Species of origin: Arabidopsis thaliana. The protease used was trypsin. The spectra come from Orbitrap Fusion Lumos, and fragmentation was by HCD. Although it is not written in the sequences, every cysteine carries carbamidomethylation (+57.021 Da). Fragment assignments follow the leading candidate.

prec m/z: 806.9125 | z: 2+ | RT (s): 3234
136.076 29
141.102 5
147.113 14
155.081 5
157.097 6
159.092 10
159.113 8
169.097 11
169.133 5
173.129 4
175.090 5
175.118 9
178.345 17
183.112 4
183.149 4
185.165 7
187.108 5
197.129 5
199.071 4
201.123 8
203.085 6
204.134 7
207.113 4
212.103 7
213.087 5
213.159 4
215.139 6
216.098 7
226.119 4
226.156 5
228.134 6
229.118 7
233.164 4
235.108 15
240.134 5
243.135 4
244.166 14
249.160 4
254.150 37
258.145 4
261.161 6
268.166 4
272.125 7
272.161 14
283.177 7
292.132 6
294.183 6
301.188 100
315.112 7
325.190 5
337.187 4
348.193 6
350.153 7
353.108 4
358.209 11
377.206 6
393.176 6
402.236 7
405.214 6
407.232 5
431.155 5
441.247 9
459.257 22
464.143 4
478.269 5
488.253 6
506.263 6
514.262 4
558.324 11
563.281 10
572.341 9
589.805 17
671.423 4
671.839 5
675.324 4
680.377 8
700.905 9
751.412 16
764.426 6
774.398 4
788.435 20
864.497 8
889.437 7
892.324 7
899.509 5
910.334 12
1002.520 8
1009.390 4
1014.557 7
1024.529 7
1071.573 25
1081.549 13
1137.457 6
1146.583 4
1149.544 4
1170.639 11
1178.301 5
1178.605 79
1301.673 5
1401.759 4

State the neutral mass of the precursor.
With 1.00728 as the proton mass, (m/z − 1.00728) × 2 = 1611.810 Da.

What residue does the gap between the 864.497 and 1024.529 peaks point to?
The two peaks differ by 160.032; this matches cysteine (C) with carbamidomethylation, residue mass 160.031.

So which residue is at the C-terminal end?
Arginine, written R.

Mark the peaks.
y11 1178.605, b3-H2O 254.150, imm(Y) 136.076, y11^2 589.805, y7 751.412, b3 272.161, a3 244.166, y10 1081.549, y1 175.118, y6 680.377, y8 864.497, internal PGC 315.112, y9 1024.529

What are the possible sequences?
ASLYPGCIASTGLFR
Posterior probability: 99%
Runners-up: none in contention